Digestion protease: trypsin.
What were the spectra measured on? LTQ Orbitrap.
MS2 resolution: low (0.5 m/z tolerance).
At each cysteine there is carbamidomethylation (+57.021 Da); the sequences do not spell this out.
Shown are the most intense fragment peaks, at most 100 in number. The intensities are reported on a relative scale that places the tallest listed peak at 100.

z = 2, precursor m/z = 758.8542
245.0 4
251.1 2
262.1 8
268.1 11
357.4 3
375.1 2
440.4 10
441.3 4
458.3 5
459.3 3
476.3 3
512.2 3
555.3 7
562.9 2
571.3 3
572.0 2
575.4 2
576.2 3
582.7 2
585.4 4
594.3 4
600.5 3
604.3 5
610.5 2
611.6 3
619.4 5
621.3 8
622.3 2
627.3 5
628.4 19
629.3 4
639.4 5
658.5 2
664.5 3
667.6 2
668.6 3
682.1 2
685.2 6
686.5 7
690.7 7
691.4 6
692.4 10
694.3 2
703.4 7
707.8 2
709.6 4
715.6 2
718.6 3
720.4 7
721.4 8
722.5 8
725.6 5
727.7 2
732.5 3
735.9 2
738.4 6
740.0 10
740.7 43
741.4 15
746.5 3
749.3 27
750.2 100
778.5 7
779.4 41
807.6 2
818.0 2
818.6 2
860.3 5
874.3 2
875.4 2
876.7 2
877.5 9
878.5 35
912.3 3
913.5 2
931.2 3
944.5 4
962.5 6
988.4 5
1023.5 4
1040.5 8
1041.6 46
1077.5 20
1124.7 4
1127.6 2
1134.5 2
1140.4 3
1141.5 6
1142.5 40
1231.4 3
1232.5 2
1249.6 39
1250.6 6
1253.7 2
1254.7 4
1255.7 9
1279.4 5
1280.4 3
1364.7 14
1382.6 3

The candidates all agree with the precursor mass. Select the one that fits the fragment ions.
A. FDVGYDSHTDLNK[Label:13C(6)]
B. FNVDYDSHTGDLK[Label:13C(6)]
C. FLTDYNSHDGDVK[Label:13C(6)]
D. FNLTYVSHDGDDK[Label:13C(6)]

D, which is FNLTYVSHDGDDK[Label:13C(6)]. Ion types: b and y; matched: 6 for A, 9 for B, 6 for C and 22 for D.

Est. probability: 99%
Peak annotations: b2 at 262.1; y2 at 268.1; b3-H2O at 357.4; y4 at 440.4; b4-H2O at 458.3; b4 at 476.3; y5 at 555.3; b5-H2O at 621.3; y11++ at 628.4; b5 at 639.4; y6 at 692.4; b6-H2O at 720.4; b6-NH3 at 721.4; b6 at 738.4; p-H2O++ at 750.2; y7 at 779.4; y8 at 878.5; b8-H2O at 944.5; b8 at 962.5; y9-H2O at 1023.5; y9 at 1041.6; b9 at 1077.5; b10 at 1134.5; y10 at 1142.5; b11 at 1249.6; b11 13C at 1250.6; y11 at 1255.7; b12 at 1364.7